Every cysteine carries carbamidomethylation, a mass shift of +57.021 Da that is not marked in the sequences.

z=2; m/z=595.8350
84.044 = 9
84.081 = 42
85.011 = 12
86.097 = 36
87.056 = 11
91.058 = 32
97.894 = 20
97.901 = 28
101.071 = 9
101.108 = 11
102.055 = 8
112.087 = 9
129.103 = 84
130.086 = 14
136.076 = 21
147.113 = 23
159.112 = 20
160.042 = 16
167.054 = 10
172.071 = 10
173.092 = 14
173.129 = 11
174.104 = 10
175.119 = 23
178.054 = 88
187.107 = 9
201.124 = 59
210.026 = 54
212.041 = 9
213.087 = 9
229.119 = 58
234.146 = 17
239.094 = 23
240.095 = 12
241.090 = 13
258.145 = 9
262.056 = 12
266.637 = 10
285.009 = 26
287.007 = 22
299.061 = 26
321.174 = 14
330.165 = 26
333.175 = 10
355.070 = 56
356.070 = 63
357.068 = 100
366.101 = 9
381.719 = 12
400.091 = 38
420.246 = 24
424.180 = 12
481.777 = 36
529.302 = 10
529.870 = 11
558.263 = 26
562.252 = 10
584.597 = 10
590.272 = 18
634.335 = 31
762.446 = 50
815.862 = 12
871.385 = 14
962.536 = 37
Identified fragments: 129.103 y1-H2O; 201.124 a2; 229.119 b2; 762.446 y7; 84.081 imm K-NH3; 962.536 y9; 481.777 y9++; 634.335 y6; 330.165 b3; 420.246 y4; 147.113 y1; 234.146 y2; 130.086 y1-NH3; 321.174 y3; 381.719 y7++; 101.108 imm K; 84.044 imm E-H2O; 102.055 imm E
Top candidate: VETVKVDVSSK - almost certain
Molecular formula: C51H91N13O19 | Bond coverage: 8 of 10 | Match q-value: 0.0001 | Observed mass: 1189.655 Da | Order taken from the database: V1-E2, V6-D7

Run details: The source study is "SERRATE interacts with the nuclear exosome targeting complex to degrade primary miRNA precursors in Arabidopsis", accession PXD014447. Taxonomy: Arabidopsis thaliana. Protein digestion was performed with trypsin. The experiment used Q Exactive as its mass spectrometer.